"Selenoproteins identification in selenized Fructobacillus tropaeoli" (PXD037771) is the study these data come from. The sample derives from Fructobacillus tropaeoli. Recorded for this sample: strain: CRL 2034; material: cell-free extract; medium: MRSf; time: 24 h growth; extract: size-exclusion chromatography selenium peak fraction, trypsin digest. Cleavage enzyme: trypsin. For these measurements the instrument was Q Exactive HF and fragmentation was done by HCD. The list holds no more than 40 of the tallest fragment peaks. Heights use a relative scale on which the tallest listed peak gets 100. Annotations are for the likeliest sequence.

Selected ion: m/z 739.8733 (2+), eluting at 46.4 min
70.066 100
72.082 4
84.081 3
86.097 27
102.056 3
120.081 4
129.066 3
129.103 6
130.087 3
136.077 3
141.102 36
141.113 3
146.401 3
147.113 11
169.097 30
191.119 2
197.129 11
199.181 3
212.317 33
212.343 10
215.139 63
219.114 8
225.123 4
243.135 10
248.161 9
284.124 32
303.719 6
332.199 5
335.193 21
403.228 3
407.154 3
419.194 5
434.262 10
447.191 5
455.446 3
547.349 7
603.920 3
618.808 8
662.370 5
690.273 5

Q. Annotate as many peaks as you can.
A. P immonium 70.07 | V immonium 72.08 | K-NH3 immonium 84.08 | L/I immonium 86.10 | a1 102.06 | y1-H2O 129.10 | y1-NH3 130.09 | Y immonium 136.08 | internal PA-CO 141.10 | y1 147.11 | internal PA 169.10 | a2 215.14 | b2-H2O 225.12 | b2 243.14 | y2 248.16 | internal PAD 284.12 | y3 335.19 | internal DYQ 407.15 | y4 434.26 | internal PADY 447.19 | y5 547.35 | y11 2+ 618.81 | y6 662.37 | internal PADYQD 690.27

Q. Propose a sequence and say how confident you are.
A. {"EIPADYQDIVSTK": "secure, 99%"}

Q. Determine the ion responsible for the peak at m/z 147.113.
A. The signal at m/z 147.113 corresponds to y1, namely the last residue (K), charge 1+.

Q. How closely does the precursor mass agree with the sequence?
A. Since the calculated m/z is 739.8723, the error works out to +1.4 ppm.

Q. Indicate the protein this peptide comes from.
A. Elongation factor G (fusA, A0A3F3HA15), residues 208 to 220.

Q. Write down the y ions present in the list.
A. y1, y2, y3, y4, y5, y6 and y11.